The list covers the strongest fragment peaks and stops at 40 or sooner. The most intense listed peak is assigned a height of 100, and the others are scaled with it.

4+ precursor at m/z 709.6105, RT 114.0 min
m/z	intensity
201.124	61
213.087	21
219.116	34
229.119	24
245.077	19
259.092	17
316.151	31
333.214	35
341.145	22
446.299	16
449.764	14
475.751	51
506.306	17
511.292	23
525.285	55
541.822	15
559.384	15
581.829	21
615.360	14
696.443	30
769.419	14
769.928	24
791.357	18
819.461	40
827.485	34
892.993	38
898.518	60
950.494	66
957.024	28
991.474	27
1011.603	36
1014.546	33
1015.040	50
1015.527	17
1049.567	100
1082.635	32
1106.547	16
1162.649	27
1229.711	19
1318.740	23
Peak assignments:
333.214 → y3
446.299 → y4
559.384 → y5
696.443 → y6
827.485 → y7
898.518 → y8
449.764 → y8^2+
1011.603 → y9
506.306 → y9^2+
1082.635 → y10
541.822 → y10^2+
1229.711 → y11
615.360 → y11^2+
201.124 → b2
316.151 → b3
991.474 → b9
Likeliest peptide: LSDIDKDGFLDEEEFALAMHLISVK
Assignment confidence: 99%
Could also be: none in contention
Mods: none; Theoretical neutral mass: 2834.4048 Da; Matched intensity: 37%; Cleavages seen: 12 of 24; Order not shown by the fragments: L1-S2, I4-F9, L10-E14, S23-K25

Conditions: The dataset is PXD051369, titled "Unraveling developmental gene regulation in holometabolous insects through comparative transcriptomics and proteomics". The sample was prepared from Bombyx mori. The sample: material: whole animal; time: pupa, day 3 post-pupation; stage: pupa. For digestion, trypsin was used. Instrument used: Orbitrap Exploris 480. Fragmentation used: HCD.